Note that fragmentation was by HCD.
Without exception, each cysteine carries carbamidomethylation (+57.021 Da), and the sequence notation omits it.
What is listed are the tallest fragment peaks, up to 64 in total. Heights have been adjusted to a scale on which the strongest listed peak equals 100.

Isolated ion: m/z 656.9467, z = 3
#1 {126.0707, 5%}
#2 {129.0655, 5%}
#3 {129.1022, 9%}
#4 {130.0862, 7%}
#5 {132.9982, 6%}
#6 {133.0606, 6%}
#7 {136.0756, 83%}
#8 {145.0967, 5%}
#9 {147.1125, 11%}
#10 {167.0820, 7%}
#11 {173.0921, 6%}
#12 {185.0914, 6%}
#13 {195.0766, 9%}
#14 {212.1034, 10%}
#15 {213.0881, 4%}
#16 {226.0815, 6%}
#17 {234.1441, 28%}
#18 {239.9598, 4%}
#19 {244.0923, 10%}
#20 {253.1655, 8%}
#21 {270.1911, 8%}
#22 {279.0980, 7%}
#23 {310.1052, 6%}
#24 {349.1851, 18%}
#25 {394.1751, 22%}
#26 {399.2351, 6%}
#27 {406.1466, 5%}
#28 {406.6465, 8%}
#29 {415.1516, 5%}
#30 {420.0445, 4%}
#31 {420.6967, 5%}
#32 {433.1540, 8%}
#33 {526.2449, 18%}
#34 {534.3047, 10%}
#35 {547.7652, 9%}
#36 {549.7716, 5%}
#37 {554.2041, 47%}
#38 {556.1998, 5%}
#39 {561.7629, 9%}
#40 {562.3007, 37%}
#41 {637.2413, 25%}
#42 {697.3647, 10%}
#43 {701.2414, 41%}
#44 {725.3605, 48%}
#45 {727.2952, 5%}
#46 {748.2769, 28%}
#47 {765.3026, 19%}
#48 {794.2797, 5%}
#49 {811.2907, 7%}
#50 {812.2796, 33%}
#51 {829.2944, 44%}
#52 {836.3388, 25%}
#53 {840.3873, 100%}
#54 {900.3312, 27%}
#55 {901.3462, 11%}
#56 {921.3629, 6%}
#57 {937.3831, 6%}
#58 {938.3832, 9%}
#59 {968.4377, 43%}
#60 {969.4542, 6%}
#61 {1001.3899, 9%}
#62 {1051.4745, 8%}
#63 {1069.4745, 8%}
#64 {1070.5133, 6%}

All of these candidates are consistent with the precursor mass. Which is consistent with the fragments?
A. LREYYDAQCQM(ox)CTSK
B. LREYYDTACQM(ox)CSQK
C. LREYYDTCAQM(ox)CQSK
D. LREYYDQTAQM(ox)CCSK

LREYYDQTAQM(ox)CCSK, candidate D. Matching b and y ions: 8 for A, 7 for B, 8 for C and 16 for D.

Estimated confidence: 99%
Fragment ions: y1-H2O at 129.1022, y1-NH3 at 130.0862, imm Y at 136.0756, int(TA-CO) at 145.0967, y1 at 147.1125, int(TA) at 173.0921, y2 at 234.1441, int(DQ) at 244.0923, b2-NH3 at 253.1655, b2 at 270.1911, int(YD) at 279.0980, y3 at 394.1751, b3 at 399.2351, y6-H2O^2 at 406.1466, y6^2 at 415.1516, b6^2 at 420.6967, b8-H2O^2 at 526.2449, a4 at 534.3047, y4 at 554.2041, b9-H2O^2 at 561.7629, b4 at 562.3007, y5-CH4SO at 637.2413, a5 at 697.3647, y5 at 701.2414, b5 at 725.3605, y6-CH4SO at 765.3026, y6-H2O at 811.2907, y6-NH3 at 812.2796, y6 at 829.2944, y7-CH4SO at 836.3388, b6 at 840.3873, y7 at 900.3312, y8-CH4SO at 937.3831, b7 at 968.4377, y8 at 1001.3899, b8-H2O at 1051.4745